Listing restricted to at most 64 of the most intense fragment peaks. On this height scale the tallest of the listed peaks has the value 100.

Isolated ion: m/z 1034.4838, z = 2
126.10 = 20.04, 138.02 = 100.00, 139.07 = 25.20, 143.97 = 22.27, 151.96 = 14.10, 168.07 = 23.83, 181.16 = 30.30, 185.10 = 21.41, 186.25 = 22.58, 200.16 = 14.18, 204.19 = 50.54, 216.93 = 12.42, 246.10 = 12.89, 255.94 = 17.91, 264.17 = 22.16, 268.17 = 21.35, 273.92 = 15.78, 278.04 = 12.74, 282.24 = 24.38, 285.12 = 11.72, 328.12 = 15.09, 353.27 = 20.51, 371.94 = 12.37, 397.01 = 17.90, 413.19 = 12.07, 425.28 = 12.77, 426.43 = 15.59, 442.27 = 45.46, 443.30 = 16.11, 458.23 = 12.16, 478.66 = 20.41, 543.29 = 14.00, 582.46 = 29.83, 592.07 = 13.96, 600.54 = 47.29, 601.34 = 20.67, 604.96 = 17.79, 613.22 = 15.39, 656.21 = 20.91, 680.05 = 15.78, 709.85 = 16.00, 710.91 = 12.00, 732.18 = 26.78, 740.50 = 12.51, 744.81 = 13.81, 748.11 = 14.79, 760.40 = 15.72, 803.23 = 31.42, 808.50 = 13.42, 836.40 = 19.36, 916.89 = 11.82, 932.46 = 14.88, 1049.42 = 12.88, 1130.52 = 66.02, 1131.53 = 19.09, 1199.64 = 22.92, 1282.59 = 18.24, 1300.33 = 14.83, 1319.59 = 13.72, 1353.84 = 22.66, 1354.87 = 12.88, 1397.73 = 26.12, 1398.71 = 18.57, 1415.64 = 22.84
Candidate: DSAPTTPTS[+79.9663]PTEFLTPGLR
Conf.: 0.75
Lower-ranked matches: DSAPTT[+79.9663]PTSPTEFLTPGLR (prob. 0.10)
The doubt is over which residue is modified.
Source protein: Sacsin (Sacs, Q9JLC8); Protein's organism: Mus musculus
Ion assignments for the first candidate: 246.10 (a3+) | 255.94 (b3-H2O+) | 273.92 (b3+) | 328.12 (y3-NH3+) | 442.27 (y4+) | 443.30 (y4+ M+1) | 543.29 (y5+) | 600.54 (y11-H3PO4++) | 656.21 (y6+) | 803.23 (y7+) | 932.46 (y8+) | 1130.52 (y10+) | 1131.53 (y10+ M+1) | 1199.64 (y11-H3PO4+) | 1397.73 (y13-H3PO4+)

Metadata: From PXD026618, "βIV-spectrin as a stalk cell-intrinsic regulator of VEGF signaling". This one is from Mus musculus. The sample: material: endothelial cells; extract: phosphopeptide enrichment, Fe-NTA. Recorded on Orbitrap Fusion Lumos. Fragment tolerance: 0.5 m/z.